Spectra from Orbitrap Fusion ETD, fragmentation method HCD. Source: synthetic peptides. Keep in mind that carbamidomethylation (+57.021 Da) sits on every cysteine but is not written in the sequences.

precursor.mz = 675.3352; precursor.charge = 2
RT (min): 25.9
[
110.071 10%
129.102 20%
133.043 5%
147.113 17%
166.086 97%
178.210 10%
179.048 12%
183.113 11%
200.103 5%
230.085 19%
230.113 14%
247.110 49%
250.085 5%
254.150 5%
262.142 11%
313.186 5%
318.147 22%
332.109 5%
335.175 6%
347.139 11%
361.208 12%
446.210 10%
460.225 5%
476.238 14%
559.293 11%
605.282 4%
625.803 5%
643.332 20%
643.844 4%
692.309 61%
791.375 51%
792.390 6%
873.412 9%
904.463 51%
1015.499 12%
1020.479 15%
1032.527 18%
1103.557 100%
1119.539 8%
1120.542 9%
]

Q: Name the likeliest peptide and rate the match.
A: M[+15.9949]VAQLVSEDVDK (near certain)

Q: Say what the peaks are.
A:
y1-H2O	129.102
y1	147.113
b2-CH4SO	183.113
int AQ	200.103
b2	247.110
b3-CH4SO	254.150
y2	262.142
int AQL	313.186
b3	318.147
int SED	332.109
y3	361.208
b4	446.210
y4	476.238
b5	559.293
y5	605.282
precursor-CH4SO 2+	643.332
precursor-CH4SO 2+ isotope	643.844
y6	692.309
y7	791.375
y7 isotope	792.390
y8	904.463
y9-NH3	1015.499
y9	1032.527
y10	1103.557

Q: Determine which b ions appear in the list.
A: b2, b3, b4 and b5.